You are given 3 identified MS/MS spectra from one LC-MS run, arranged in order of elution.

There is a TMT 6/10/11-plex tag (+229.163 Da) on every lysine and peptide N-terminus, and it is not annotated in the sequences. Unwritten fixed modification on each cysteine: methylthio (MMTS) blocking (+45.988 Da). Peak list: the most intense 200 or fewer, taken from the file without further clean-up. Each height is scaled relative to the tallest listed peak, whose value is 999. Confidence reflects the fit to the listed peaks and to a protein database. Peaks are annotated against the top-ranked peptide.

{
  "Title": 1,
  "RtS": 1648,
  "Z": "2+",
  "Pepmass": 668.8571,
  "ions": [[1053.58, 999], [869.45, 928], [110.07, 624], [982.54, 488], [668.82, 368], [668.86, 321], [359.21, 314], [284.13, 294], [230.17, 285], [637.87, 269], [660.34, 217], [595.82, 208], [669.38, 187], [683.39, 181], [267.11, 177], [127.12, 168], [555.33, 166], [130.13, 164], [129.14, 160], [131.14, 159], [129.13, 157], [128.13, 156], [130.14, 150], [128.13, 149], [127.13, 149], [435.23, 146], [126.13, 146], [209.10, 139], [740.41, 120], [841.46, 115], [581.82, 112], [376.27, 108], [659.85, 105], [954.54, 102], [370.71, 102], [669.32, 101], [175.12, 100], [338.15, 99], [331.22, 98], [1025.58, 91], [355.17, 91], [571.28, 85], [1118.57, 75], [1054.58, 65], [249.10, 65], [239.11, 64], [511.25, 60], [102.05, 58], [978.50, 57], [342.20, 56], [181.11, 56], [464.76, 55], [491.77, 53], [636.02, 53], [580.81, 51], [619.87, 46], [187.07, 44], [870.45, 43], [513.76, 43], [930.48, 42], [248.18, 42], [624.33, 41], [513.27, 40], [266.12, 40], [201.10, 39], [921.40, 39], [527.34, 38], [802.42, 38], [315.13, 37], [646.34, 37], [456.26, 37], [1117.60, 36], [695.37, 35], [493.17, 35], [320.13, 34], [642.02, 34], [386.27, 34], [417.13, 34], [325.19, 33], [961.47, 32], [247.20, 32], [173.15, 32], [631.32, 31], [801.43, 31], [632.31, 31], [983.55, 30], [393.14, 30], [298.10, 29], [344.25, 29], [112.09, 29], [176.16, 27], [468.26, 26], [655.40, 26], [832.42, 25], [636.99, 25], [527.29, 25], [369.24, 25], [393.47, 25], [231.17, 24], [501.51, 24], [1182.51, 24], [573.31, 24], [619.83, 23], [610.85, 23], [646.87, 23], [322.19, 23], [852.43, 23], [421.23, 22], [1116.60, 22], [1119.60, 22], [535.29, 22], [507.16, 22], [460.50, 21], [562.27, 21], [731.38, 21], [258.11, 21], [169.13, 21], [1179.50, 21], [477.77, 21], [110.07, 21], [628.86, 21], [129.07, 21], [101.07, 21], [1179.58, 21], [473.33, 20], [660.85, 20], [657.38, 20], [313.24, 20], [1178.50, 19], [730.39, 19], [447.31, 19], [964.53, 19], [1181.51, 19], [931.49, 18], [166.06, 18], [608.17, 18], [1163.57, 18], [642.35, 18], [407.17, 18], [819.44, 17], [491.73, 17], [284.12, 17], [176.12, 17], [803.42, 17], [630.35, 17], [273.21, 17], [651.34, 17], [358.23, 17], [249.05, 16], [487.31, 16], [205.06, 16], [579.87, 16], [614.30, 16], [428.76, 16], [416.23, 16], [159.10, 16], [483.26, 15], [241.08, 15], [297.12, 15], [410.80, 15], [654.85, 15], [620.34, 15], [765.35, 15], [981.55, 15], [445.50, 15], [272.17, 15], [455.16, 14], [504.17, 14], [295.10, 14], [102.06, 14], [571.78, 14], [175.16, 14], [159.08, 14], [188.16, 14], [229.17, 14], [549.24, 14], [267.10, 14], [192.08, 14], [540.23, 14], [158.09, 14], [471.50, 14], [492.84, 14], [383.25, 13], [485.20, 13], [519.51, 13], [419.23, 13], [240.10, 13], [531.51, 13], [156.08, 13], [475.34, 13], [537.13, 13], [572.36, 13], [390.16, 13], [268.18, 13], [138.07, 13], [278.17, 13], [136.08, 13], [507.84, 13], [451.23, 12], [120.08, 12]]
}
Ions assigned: 284.13 y2; 355.17 y3; 468.26 y4; 978.50 y9; 359.21 b1; 456.26 b2; 555.33 b3; 683.39 b4; 740.41 b5; 869.45 b6; 982.54 b7; 1053.58 b8; 595.82 b9²⁺; 129.07 y1-H2O; 266.12 y2-H2O; 267.11 y2-NH3; 338.15 y3-NH3; 451.23 y4-NH3; 765.35 y7-NH3; 961.47 y9-NH3; 852.43 b6-NH3; 964.53 b7-H2O; 331.22 a1; 527.34 a3; 655.40 a4; 841.46 a6; 954.54 a7; 1025.58 a8; 659.85 p-H2O²⁺; 660.34 p-NH3²⁺; 668.86 p²⁺; 159.08 int. GE-CO; 181.11 int. AH-CO; 187.07 int. GE; 209.10 int. AH; 297.12 int. QGE-H2O; 315.13 int. QGE; 322.19 int. IAH; 325.19 int. PVQ; 511.25 int. PVQGE; 624.33 int. PVQGEI; 101.07 immonium Q; 102.05 immonium E; 110.07 immonium H; 230.17 whole tag; 126.13 reporter ion; 127.12 reporter ion; 127.13 reporter ion; 128.13 reporter ion; 128.13 reporter ion; 129.13 reporter ion; 129.14 reporter ion; 130.13 reporter ion; 130.14 reporter ion; 131.14 reporter ion; 231.17 whole tag+i; 660.85 p-NH3²⁺+i; 870.45 b6+i; 983.55 b7+i; 1054.58 b8+i
Call: EPVQGEIAHQ (confidence 99%)
Modifications: only the fixed ones | Precursor error: +0.8 ppm | From protein: Histidine-rich calcium-binding protein (Hrc, Q9WVE4) | Termini: one end was not made by the enzyme

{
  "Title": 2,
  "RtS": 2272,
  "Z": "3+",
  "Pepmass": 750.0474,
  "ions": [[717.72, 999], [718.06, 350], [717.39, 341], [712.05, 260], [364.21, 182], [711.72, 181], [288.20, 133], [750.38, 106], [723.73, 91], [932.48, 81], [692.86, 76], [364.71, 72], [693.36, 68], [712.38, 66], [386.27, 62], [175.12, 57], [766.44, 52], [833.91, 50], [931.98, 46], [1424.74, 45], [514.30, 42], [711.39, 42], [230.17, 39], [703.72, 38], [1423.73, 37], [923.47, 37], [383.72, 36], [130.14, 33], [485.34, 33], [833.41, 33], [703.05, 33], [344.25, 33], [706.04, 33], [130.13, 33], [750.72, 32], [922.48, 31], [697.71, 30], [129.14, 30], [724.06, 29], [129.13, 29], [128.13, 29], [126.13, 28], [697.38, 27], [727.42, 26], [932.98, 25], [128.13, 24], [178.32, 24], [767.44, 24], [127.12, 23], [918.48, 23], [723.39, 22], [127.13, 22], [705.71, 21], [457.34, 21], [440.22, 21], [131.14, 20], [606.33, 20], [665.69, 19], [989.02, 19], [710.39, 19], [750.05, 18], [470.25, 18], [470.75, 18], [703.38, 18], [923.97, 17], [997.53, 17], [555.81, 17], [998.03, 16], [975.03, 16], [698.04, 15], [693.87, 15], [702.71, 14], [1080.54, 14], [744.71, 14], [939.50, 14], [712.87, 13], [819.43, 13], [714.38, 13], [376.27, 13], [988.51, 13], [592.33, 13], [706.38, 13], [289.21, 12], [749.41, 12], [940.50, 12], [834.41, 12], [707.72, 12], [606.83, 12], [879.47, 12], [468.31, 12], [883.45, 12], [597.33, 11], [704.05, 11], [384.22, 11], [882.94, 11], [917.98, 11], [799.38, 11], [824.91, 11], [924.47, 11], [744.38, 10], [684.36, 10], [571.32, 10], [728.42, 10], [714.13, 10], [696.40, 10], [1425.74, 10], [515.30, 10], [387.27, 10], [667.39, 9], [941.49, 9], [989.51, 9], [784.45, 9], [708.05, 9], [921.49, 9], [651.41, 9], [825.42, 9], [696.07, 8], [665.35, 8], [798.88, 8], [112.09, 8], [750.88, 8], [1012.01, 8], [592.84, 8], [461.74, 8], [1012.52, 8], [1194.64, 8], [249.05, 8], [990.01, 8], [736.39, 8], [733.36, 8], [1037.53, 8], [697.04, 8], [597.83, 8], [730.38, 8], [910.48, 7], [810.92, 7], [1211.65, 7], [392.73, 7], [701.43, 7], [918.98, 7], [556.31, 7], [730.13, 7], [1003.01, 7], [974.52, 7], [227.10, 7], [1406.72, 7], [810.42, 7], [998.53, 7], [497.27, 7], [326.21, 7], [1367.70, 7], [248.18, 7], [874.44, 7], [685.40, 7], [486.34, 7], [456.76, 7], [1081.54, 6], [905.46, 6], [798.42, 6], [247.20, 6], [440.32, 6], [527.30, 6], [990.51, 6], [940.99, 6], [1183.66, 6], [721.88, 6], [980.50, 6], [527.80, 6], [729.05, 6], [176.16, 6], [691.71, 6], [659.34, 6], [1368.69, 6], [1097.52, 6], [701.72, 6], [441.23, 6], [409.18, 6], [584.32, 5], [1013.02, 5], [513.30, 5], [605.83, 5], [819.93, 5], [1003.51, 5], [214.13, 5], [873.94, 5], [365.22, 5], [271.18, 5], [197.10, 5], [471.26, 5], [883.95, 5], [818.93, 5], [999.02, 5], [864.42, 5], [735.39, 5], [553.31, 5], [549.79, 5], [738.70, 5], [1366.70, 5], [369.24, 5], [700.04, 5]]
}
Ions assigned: 175.12 y1; 288.20 y2; 514.30 y4; 727.42 y6; 364.21 y6²⁺; 939.50 y8; 470.25 y8²⁺; 605.83 y11²⁺; 692.86 y13²⁺; 386.27 b1; 485.34 b2; 864.42 b5; 271.18 y2-NH3; 497.27 y4-NH3; 710.39 y6-NH3; 921.49 y8-H2O; 922.48 y8-NH3; 461.74 y8-NH3²⁺; 1080.54 y10-NH3; 1366.70 y13-H2O; 1367.70 y13-NH3; 833.41 y16-H3PO4²⁺; 882.94 y17-H3PO4²⁺; 468.31 b2-NH3; 651.41 b4-H3PO4; 326.21 b4-H3PO4²⁺; 766.44 b5-H3PO4; 383.72 b5-H3PO4²⁺; 527.30 b8-H3PO4²⁺; 555.81 b9-H3PO4²⁺; 1211.65 b10-H3PO4; 606.33 b10-H3PO4²⁺; 1423.73 b12-H3PO4; 818.93 b14-H3PO4²⁺; 931.98 b16-H3PO4²⁺; 457.34 a2; 717.39 p-H3PO4³⁺; 750.05 p³⁺; 440.22 int. GRPE; 112.09 immonium R-NH3; 230.17 whole tag; 126.13 reporter ion; 127.12 reporter ion; 127.13 reporter ion; 128.13 reporter ion; 128.13 reporter ion; 129.13 reporter ion; 129.14 reporter ion; 130.13 reporter ion; 130.14 reporter ion; 131.14 reporter ion; 289.21 y2+i; 364.71 y6²⁺+i; 365.22 y6²⁺+2i; 384.22 b5-H3PO4²⁺+i; 387.27 b1+i; 441.23 int. GRPE+i; 470.75 y8²⁺+i; 471.26 y8²⁺+2i; 486.34 b2+i; 515.30 y4+i; 527.80 b8-H3PO4²⁺+i; 556.31 b9-H3PO4²⁺+i; 606.83 b10-H3PO4²⁺+i; 693.36 y13²⁺+i; 693.87 y13²⁺+2i; 728.42 y6+i; 767.44 b5-H3PO4+i; 833.91 y16-H3PO4²⁺+i; 834.41 y16-H3PO4²⁺+2i; 883.45 y17-H3PO4²⁺+i; 883.95 y17-H3PO4²⁺+2i; 932.48 b16-H3PO4²⁺+i; 932.98 b16-H3PO4²⁺+2i; 940.50 y8+i; 1081.54 y10-NH3+i; 1368.69 y13-NH3+i; 1424.74 b12-H3PO4+i; 1425.74 b12-H3PO4+2i
Call: RVPS(ph)DSSLGTPDGRPELR (confidence 99%)
Modifications: phosphorylation on S4 | Precursor error: -0.4 ppm | From protein: Cdc42-interacting protein 4 (Trip10, Q8CJ53) | Termini: one end was not made by the enzyme

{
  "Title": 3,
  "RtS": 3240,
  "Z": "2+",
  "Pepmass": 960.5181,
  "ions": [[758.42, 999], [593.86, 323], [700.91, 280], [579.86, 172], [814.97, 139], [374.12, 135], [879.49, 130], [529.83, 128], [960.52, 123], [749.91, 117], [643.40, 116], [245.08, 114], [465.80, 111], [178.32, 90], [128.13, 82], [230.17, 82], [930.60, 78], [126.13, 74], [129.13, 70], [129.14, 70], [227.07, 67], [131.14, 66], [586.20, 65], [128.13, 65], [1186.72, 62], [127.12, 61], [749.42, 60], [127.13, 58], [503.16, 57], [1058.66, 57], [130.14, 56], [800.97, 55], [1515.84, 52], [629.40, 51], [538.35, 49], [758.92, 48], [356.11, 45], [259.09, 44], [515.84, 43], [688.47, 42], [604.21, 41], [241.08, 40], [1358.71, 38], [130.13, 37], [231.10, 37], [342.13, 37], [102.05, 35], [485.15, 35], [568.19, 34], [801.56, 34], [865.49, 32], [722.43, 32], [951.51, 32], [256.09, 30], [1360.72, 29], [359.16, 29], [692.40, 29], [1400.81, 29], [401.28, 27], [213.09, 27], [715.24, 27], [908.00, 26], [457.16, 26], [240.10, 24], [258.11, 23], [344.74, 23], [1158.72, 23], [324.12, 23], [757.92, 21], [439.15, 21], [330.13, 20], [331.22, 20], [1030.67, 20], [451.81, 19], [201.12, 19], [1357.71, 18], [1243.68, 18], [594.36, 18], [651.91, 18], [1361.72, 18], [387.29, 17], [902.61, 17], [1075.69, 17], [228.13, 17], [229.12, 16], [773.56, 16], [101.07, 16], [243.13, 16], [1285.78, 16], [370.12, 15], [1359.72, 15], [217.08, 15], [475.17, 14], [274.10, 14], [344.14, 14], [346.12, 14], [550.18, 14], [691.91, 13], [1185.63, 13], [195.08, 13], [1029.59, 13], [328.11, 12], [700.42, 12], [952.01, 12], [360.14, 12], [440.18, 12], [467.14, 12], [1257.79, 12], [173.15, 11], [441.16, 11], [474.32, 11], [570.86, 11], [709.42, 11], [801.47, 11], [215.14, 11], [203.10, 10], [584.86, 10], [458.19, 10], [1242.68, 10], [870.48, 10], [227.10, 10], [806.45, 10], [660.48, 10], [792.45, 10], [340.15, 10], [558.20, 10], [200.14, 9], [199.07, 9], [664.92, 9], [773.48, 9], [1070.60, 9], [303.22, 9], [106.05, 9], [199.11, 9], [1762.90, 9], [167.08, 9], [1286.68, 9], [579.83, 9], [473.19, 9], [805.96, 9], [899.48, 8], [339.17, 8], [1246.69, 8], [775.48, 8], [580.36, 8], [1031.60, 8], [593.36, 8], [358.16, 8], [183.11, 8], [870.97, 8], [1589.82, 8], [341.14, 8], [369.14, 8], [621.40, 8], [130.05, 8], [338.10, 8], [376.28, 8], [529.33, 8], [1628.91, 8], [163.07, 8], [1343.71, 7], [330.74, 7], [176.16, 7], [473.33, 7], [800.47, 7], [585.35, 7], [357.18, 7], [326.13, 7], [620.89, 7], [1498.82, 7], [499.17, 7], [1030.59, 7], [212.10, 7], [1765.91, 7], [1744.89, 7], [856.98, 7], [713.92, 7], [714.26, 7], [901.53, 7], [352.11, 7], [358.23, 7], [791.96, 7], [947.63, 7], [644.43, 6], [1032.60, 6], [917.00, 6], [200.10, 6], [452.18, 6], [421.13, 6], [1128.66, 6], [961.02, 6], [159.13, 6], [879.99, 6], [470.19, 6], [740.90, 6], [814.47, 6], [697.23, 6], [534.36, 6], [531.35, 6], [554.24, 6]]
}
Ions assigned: 106.05 y1; 163.07 y2; 1589.82 y12; 331.22 b1; 688.47 b2; 801.56 b3; 930.60 b4; 1058.66 b5; 1186.72 b6; 593.86 b6²⁺; 1285.78 b7; 643.40 b7²⁺; 1400.81 b8; 700.91 b8²⁺; 1515.84 b9; 758.42 b9²⁺; 1628.91 b10; 814.97 b10²⁺; 879.49 b11²⁺; 908.00 b12²⁺; 274.10 y3-H2O; 584.86 b6-H2O²⁺; 585.35 b6-NH3²⁺; 691.91 b8-H2O²⁺; 692.40 b8-NH3²⁺; 1498.82 b9-NH3; 749.42 b9-H2O²⁺; 749.91 b9-NH3²⁺; 805.96 b10-H2O²⁺; 806.45 b10-NH3²⁺; 870.48 b11-H2O²⁺; 899.48 b12-NH3²⁺; 303.22 a1; 660.48 a2; 773.56 a3; 902.61 a4; 1030.67 a5; 1158.72 a6; 1257.79 a7; 951.51 p-H2O²⁺; 960.52 p²⁺; 200.14 int. QV-CO; 201.12 int. DL-CO; 215.14 int. LE-CO; 228.13 int. QV; 229.12 int. DL; 240.10 int. EQ-H2O; 243.13 int. LE; 258.11 int. EQ; 330.13 int. VDD; 340.15 int. DLE-H2O; 344.14 int. DDL; 358.16 int. DLE; 458.19 int. QVDD; 473.19 int. DDLE; 101.07 immonium Q; 102.05 immonium E; 230.17 whole tag; 126.13 reporter ion; 127.12 reporter ion; 127.13 reporter ion; 128.13 reporter ion; 128.13 reporter ion; 129.13 reporter ion; 129.14 reporter ion; 130.13 reporter ion; 130.14 reporter ion; 131.14 reporter ion; 594.36 b6²⁺+i; 758.92 b9²⁺+i; 879.99 b11²⁺+i; 952.01 p-H2O²⁺+i; 961.02 p²⁺+i
Call: TKLEQQVDDLEGS (confidence 99%)
Modifications: only the fixed ones | Precursor error: -1.9 ppm | Termini: one end was not made by the enzyme

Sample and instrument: Organism(s): Mus musculus. Sample conditions: strain: C57BL/6J; material: quadriceps muscle; extract: TiO2 phosphopeptide enrichment (acetyl-lysine flow-through); sex: female; mixed groups: young, aged, aged + Corylin, pooled reference. Peptides were generated by digestion with trypsin. These spectra were measured on Orbitrap Fusion Lumos.